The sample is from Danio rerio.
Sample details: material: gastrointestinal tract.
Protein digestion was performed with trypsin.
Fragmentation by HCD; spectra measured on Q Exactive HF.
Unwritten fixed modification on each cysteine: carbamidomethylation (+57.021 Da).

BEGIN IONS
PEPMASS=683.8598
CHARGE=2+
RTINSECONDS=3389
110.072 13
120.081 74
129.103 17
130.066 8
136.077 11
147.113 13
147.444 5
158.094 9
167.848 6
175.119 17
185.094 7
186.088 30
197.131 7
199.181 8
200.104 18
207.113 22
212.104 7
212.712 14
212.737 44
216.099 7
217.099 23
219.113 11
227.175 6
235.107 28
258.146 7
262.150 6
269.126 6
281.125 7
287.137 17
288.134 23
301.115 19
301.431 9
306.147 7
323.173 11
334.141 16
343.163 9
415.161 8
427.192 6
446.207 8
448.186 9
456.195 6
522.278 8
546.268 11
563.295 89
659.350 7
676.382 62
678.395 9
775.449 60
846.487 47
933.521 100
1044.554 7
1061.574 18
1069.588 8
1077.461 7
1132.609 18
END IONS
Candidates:
- FSAQSAVLPSGFR [99%]
Formula: C62H95N17O18; Calculated mass: 1365.7041 Da; Precursor mass error: +0.7 ppm; Share of listed intensity explained: 67%; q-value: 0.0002; Protein's organism: Danio rerio
Fragment annotation: imm F (120.081); y(1)-17 (158.094); y(1) (175.119); int PS (185.094); int AQ (200.104); a(2) (207.113); int QS (216.099); b(2)-18 (217.099); b(2) (235.107); int SAV (258.146); int SAQ-18 (269.126); int SAQ (287.137); b(3)-18 (288.134); b(3) (306.147); y(10)-18^2 (522.278); y(5)-17 (546.268); y(5) (563.295); y(6)-17 (659.350); y(6) (676.382); y(7) (775.449); y(8) (846.487); y(9) (933.521); y(10)-17 (1044.554); y(10) (1061.574); y(11) (1132.609)